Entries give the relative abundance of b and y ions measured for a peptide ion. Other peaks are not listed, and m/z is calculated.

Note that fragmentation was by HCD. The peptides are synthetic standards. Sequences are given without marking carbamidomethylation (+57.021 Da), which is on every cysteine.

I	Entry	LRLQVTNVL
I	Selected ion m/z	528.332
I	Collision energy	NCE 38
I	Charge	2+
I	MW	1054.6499
MZ, I(rel), assignment
132.102, 130, y1
231.170, 70, y2
256.171, 50, b4^2+
270.192, 50, b2
305.705, 10, b5^2+
356.229, 50, b6^2+
383.277, 30, b3
413.251, 20, b7^2+
462.785, 30, b8^2+
511.335, 340, b4
610.404, 220, b5
711.451, 140, b6
825.494, 999, b7
924.562, 50, b8

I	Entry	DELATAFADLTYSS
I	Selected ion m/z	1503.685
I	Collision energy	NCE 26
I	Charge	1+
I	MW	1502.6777
MZ, I(rel), assignment
356.145, 42, y3
358.161, 147, b3
429.198, 189, b4
530.246, 347, b5
601.283, 873, b6
685.304, 63, y6
748.351, 957, b7
756.341, 63, y7
819.388, 768, b8
903.409, 242, y8
934.415, 999, b9
1047.499, 662, b10
1148.547, 536, b11
1311.610, 95, b12
1398.642, 158, b13

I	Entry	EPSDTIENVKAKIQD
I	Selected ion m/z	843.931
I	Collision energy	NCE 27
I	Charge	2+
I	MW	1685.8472
MZ, I(rel), assignment
262.103, 978, y2
375.187, 479, y3
503.282, 395, y4
530.209, 177, b5
574.320, 458, y5
629.854, 531, y11^2+
643.293, 385, b6
702.414, 989, y6
713.383, 333, b13^2+
730.883, 385, y13^2+
777.412, 947, b14^2+
779.410, 999, y14^2+
801.483, 260, y7
915.526, 541, y8
985.447, 323, b9
1044.568, 822, y9
1157.652, 343, y10

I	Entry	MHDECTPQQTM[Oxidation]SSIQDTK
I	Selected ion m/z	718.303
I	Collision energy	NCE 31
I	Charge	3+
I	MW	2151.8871
MZ, I(rel), assignment
147.113, 100, y1
248.160, 400, y2
269.107, 430, b2
363.187, 230, y3
384.134, 160, b3
463.218, 50, y8^2+
491.246, 250, y4
500.187, 60, b8^2+
513.176, 260, b4
513.742, 70, y9^2+
564.216, 90, b9^2+
604.330, 150, y5
614.740, 100, b10^2+
673.207, 200, b5
690.327, 300, y12^2+
691.362, 250, y6
774.255, 999, b6
778.394, 599, y7
871.307, 20, b7
925.430, 330, y8
999.366, 270, b8
1026.477, 430, y9
1127.424, 90, b9
1154.536, 150, y10